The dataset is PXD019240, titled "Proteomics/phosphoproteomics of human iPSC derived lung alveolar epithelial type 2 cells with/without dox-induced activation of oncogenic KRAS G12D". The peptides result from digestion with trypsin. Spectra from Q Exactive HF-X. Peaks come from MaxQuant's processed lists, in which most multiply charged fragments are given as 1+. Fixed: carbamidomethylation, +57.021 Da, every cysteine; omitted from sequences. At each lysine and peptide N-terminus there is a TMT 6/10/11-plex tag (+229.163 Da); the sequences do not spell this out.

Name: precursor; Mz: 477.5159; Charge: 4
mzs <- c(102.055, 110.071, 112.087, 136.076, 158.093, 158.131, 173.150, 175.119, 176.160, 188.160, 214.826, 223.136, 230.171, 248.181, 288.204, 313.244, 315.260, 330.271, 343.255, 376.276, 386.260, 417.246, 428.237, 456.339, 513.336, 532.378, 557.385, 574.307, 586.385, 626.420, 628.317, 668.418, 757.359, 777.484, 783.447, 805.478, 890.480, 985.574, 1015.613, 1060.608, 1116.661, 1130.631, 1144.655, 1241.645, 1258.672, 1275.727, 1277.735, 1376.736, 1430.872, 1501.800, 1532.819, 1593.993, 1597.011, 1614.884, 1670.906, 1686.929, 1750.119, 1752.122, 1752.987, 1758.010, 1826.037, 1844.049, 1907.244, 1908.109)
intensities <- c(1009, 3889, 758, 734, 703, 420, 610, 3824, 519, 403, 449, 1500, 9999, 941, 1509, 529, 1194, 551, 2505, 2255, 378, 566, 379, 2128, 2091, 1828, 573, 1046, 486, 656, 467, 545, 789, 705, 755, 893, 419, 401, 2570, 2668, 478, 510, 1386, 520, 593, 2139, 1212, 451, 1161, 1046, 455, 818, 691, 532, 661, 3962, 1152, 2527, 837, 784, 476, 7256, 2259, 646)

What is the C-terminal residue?
R (arginine).

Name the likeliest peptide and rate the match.
1. ILEM(+15.99)DKEENRR [very high]

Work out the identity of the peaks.
  102.055 imm. E
  112.087 imm. R-17
  158.093 y1-17
  175.119 y1
  223.136 y3^2
  230.171 whole tag
  315.260 a1
  343.255 b1
  428.237 y3-17
  456.339 b2
  557.385 a3
  574.307 y4
  668.418 b4-64
  783.447 b5-64
  1060.608 y6
  1258.672 y8-64

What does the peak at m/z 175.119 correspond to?
m/z 175.119, ion y1, the last residue (R), charge 1+.

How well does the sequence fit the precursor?
Since the calculated m/z is 477.5160, the error works out to -0.2 ppm.

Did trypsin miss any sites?
The sequence shows 2: after K6 and R10.